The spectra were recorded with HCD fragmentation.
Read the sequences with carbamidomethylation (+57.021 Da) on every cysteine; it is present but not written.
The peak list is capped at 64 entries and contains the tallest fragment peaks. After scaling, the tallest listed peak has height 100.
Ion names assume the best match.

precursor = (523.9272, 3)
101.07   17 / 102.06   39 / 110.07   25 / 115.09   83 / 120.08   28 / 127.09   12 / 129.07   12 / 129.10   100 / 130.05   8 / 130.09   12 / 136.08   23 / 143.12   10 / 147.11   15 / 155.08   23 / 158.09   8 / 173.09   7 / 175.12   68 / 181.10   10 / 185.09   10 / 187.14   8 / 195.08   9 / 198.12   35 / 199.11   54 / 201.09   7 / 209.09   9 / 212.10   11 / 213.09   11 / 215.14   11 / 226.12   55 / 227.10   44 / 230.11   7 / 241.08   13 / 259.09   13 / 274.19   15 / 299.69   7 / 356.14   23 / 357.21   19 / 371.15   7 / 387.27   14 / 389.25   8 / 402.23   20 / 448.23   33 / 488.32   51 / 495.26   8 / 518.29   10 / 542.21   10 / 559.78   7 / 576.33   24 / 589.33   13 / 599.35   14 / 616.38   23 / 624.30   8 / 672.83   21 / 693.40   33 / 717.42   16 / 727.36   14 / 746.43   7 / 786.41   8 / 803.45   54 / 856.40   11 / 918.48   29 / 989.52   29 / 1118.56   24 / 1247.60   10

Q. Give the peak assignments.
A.
m/z 175.12: y1
m/z 448.23: y3
m/z 576.33: y4
m/z 746.43: y6
m/z 803.45: y7
m/z 402.23: y7^2
m/z 918.48: y8
m/z 989.52: y9
m/z 495.26: y9^2
m/z 1118.56: y10
m/z 559.78: y10^2
m/z 1247.60: y11
m/z 624.30: y11^2
m/z 672.83: y12^2
m/z 226.12: b2
m/z 158.09: y1-NH3
m/z 209.09: b2-NH3
m/z 198.12: a2
m/z 356.14: internal PEE
m/z 542.21: internal PEEAD
m/z 101.07: Imm-Q
m/z 102.06: Imm-E

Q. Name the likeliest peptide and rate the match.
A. PQPEEADGGLKSWR
Match confidence: confident